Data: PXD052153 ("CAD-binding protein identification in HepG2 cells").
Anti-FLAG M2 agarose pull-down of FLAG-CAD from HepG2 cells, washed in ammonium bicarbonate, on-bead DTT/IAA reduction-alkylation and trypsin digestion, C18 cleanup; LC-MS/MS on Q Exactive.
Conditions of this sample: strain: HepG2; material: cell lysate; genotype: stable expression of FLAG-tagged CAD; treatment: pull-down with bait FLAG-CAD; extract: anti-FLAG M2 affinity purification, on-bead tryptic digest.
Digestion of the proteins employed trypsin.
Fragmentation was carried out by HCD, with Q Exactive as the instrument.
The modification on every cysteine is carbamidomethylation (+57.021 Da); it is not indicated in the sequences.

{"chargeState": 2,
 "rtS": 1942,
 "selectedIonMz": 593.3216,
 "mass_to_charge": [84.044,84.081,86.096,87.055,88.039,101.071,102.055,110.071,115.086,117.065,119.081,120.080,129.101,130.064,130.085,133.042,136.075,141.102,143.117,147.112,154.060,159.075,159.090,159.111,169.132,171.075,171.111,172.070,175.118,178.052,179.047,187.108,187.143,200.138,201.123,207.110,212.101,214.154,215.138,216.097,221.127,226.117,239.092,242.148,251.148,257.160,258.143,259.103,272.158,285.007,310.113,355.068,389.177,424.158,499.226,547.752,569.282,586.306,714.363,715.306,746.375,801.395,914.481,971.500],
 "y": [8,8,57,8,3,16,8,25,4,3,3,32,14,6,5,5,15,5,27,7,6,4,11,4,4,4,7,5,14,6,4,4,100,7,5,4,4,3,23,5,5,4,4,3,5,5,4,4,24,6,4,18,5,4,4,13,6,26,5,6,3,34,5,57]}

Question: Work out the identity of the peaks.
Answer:
mz,ion
187.143,a2
86.096,imm L/I
971.500,y8
801.395,y6
143.117,IG-28 internal
586.306,y4
272.158,b3
215.138,b2
101.071,imm Q
175.118,y1
159.090,imm W
84.044,imm Q-17
171.111,IG internal
569.282,y4-17
201.123,IS internal
914.481,y7
714.363,y5
216.097,SQ internal
258.143,GIS internal
226.117,QP internal

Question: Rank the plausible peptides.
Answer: TIGISQPQWR
Conf.: 99%